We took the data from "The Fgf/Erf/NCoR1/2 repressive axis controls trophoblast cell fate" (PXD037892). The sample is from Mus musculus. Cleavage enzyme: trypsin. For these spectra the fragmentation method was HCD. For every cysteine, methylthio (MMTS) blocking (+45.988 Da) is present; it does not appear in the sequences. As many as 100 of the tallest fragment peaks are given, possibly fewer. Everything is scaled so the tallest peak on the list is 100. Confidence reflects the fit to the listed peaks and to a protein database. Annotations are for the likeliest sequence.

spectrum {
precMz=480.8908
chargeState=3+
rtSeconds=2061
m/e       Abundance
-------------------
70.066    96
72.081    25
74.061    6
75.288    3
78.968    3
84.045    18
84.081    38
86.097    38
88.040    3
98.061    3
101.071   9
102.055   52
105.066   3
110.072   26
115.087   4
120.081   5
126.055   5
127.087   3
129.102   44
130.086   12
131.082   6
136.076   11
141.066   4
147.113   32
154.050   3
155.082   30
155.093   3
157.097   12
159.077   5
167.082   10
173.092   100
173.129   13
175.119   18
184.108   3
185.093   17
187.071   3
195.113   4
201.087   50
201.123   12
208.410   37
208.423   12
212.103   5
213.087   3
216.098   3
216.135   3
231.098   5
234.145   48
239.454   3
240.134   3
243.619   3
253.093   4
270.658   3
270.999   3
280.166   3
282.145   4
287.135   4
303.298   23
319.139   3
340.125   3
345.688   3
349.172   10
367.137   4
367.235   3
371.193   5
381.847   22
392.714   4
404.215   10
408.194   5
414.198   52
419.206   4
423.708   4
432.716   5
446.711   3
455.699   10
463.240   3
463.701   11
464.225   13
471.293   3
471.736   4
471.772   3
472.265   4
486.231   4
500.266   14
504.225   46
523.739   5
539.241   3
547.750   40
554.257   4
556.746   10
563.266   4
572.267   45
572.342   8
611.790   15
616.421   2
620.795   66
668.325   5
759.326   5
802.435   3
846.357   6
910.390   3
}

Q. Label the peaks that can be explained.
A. a2 (173.092), imm. P (70.066), y12^2 (620.795), imm. E (102.055), y12^3 (414.198), b2 (201.087), y2 (234.145), y11^2 (572.267), y1-18 (129.102), imm. L/I (86.097), imm. K-17 (84.081), y1 (147.113), imm. H (110.072), y11^3 (381.847), imm. E-18 (84.045), int. PS (185.093), y12-18^2 (611.790), int. SL-28 (173.129), int. PS-28 (157.097), int. SL (201.123), y1-17 (130.086), int. PS-18 (167.082), y3 (349.172), y8 (846.357), y1^2 (74.061), y10^2 (523.739), y7 (759.326), int. GE-28 (159.077), y5^2 (287.135), int. HD (253.093), int. PP (195.113), y4 (486.231), y11-18^2 (563.266), int. PPS (282.145), int. GE (187.071), int. SHD (340.125), y4^2 (243.619), y2-18 (216.135), imm. D (88.040)

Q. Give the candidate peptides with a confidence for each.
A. AEPPSLSGESHDSK
Match probability: 0.99